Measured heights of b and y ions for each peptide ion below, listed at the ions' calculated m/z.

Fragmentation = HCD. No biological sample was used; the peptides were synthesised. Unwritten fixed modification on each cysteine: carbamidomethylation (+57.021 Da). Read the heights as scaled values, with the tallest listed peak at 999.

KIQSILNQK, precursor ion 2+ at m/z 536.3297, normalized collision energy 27
147.113	165	y1
242.186	205	b2
275.171	108	y2
308.195	10	y5^2+
370.245	148	b3
389.214	248	y3
399.248	43	b7^2+
415.740	38	y7^2+
457.277	38	b4
463.277	30	b8^2+
472.282	49	y8^2+
502.298	269	y4
570.361	182	b5
615.382	110	y5
683.445	210	b6
702.414	536	y6
797.488	142	b7
830.473	999	y7
925.547	122	b8
943.557	670	y8

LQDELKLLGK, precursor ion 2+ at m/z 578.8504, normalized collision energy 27
147.113	106	y1
204.134	412	y2
242.150	795	b2
317.218	149	y3
336.244	3	y6^2+
357.177	148	b3
400.766	7	y7^2+
420.745	4	b7^2+
430.302	159	y4
458.279	96	y8^2+
477.287	4	b8^2+
486.219	90	b4
522.308	606	y9^2+
558.397	160	y5
671.481	128	y6
727.398	29	b6
800.524	129	y7
840.483	97	b7
915.551	999	y8
953.567	134	b8
1010.588	40	b9
1043.609	54	y9

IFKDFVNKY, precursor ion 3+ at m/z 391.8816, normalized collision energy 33
182.081	670	y1
261.160	150	b2
310.176	999	y2
326.179	64	b5^2+
375.713	48	b6^2+
424.219	835	y3
457.243	330	y7^2+
504.282	127	b4
523.287	226	y4
530.777	180	y8^2+
651.350	81	b5
670.356	269	y5
785.383	684	y6
913.478	177	y7